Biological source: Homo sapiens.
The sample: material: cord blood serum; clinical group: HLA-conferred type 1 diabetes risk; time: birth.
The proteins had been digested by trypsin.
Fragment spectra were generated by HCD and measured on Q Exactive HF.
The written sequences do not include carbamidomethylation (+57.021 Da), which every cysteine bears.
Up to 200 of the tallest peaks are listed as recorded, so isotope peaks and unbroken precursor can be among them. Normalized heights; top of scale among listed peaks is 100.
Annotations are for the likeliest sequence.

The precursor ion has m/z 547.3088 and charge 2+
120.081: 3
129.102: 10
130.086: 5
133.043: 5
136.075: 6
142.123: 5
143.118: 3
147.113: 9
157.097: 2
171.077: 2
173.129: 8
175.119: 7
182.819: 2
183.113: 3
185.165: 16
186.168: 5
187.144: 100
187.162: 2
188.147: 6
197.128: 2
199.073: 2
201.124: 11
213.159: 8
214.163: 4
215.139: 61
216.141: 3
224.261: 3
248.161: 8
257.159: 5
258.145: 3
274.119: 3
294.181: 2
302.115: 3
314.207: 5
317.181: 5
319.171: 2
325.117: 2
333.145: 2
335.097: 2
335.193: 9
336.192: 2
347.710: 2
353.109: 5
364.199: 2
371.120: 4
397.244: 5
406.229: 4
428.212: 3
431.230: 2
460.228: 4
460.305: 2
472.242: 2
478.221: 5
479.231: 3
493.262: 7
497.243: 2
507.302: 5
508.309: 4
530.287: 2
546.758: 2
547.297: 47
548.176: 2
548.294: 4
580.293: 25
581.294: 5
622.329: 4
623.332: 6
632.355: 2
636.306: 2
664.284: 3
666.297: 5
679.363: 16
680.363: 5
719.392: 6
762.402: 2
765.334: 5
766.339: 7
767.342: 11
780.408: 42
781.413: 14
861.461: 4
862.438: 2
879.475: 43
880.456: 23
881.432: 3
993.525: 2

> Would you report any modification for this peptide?
No, there is none to report.

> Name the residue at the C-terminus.
Residue: lysine (K).

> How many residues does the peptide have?
Residue count: 11.

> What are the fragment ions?
m/z 129.102: y1-H2O
m/z 130.086: y1-NH3
m/z 147.113: y1
m/z 173.129: int(VT-CO)
m/z 183.113: int(VT-H2O)
m/z 185.165: int(LV-CO)
m/z 186.168: int(LV-CO) isotope
m/z 187.144: a2
m/z 188.147: a2 isotope
m/z 197.128: b2-H2O
m/z 201.124: int(VT)
m/z 213.159: int(LV)
m/z 215.139: b2
m/z 216.141: b2 isotope
m/z 248.161: y2
m/z 314.207: b3
m/z 317.181: y3-H2O
m/z 335.193: y3
m/z 397.244: b4-H2O
m/z 406.229: y4
m/z 493.262: y5
m/z 580.293: y6
m/z 581.294: y6 isotope
m/z 679.363: y7
m/z 680.363: y7 isotope
m/z 762.402: y8-H2O
m/z 780.408: y8
m/z 781.413: y8 isotope
m/z 861.461: y9-H2O
m/z 879.475: y9

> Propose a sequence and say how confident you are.
TLVTVSSASTK
Match confidence: 99%

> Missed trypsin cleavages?
Zero missed sites.